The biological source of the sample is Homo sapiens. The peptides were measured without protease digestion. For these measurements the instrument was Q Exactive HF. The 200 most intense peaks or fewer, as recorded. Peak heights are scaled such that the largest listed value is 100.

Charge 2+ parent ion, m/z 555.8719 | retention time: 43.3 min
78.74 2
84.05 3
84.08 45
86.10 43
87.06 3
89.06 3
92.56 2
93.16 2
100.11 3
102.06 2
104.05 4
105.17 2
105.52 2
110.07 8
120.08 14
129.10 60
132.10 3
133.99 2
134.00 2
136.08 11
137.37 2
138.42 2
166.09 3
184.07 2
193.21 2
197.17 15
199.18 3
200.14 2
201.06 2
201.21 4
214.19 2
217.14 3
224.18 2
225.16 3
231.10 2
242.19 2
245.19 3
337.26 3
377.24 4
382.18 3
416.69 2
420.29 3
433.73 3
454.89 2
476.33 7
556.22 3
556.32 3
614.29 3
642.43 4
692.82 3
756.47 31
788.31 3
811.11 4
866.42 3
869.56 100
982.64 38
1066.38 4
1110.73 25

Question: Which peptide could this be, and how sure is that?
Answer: KIINQRLIL, secure

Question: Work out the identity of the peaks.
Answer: [(132.10, "y1"), (245.19, "y2"), (642.43, "y5"), (756.47, "y6"), (869.56, "y7"), (982.64, "y8"), (242.19, "b2"), (377.24, "b6^2+"), (224.18, "b2-18"), (225.16, "b2-17"), (337.26, "b3-18"), (214.19, "a2"), (1110.73, "prec"), (84.05, "immonium Q-17"), (84.08, "immonium K-17"), (86.10, "immonium L/I"), (87.06, "immonium N")]

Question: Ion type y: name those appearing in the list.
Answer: y1, y2, y5, y6, y7 and y8.

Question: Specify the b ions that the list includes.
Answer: b2 and b6.